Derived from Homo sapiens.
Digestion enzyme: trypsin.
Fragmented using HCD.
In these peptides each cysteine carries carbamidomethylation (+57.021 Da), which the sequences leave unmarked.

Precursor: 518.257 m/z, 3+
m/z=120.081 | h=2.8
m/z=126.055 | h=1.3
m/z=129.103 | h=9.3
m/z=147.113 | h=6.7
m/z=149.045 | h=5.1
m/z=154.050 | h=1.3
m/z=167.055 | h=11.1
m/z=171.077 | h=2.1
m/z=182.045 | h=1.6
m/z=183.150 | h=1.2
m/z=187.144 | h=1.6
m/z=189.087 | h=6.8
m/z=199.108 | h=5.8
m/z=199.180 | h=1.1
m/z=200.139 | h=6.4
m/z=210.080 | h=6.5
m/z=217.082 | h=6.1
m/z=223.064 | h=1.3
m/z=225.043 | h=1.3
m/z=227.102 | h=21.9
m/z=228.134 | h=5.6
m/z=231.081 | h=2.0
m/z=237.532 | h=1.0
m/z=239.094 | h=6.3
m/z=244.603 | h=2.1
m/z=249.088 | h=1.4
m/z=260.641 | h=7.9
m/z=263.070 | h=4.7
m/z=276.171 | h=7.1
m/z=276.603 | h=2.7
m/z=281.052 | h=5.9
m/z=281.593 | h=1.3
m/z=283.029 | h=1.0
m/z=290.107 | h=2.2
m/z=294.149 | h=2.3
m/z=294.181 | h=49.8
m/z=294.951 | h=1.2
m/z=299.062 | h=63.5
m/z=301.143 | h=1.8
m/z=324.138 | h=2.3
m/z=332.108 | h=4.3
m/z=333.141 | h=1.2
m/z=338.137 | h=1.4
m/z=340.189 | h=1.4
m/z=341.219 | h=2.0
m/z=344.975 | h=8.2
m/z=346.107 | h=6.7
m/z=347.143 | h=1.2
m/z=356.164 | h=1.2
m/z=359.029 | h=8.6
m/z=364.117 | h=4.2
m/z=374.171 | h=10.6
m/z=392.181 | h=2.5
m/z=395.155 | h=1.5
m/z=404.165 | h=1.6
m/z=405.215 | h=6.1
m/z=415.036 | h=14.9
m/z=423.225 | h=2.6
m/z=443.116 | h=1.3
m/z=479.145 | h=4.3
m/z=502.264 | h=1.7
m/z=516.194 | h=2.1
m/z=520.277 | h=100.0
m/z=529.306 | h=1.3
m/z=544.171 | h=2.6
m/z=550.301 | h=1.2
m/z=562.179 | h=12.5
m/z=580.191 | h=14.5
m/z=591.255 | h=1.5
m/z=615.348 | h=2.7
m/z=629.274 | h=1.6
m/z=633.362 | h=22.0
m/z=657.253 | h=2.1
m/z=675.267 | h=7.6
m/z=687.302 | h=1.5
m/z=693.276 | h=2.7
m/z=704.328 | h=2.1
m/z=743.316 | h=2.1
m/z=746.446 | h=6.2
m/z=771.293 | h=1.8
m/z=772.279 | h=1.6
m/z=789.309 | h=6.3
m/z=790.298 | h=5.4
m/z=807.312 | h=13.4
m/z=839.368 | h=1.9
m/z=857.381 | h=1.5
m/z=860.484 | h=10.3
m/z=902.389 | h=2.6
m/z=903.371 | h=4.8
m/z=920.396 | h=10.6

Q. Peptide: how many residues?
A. Peptide length = 13 residues.

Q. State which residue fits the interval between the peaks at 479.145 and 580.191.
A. The gap amounts to 101.046; the matching residue is threonine (T) at residue mass 101.048.

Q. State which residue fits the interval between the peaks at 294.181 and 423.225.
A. The gap equals 129.044 and corresponds to glutamate (E), which has a residue mass of 129.043.

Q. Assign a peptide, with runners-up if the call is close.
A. SEDM(ox)TLNILPEFK
Assignment confidence: very strong, 99%

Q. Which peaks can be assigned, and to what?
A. 120.08 = imm F, 129.10 = y(1)-H2O, 147.11 = y(1), 189.09 = a(2), 199.11 = internal PE-CO, 200.14 = internal LN-CO, 217.08 = b(2), 227.10 = internal PE, 228.13 = internal LN, 231.08 = internal M(ox)T-H2O, 249.09 = internal M(ox)T, 260.64 = y(4)++, 263.07 = internal DM(ox), 276.17 = y(2)-H2O, 294.18 = y(2), 332.11 = b(3), 340.19 = internal LPE, 341.22 = internal LNI, 346.11 = internal DM(ox)T-H2O, 364.12 = internal DM(ox)T, 374.17 = internal PEF, 405.22 = y(3)-H2O, 423.23 = y(3), 479.15 = b(4), 502.26 = y(4)-H2O, 516.19 = b(5)-CH4SO, 520.28 = y(4), 529.31 = y(9)-NH3++, 562.18 = b(5)-H2O, 580.19 = b(5), 615.35 = y(5)-H2O, 629.27 = b(6)-CH4SO, 633.36 = y(5), 675.27 = b(6)-H2O, 693.28 = b(6), 743.32 = b(7)-CH4SO, 746.45 = y(6), 789.31 = b(7)-H2O, 790.30 = b(7)-NH3, 807.31 = b(7), 860.48 = y(7), 902.39 = b(8)-H2O, 903.37 = b(8)-NH3, 920.40 = b(8)

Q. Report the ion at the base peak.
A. You are looking at y(4) at m/z 520.277, which corresponds to the last 4 residues (PEFK), charge 1+.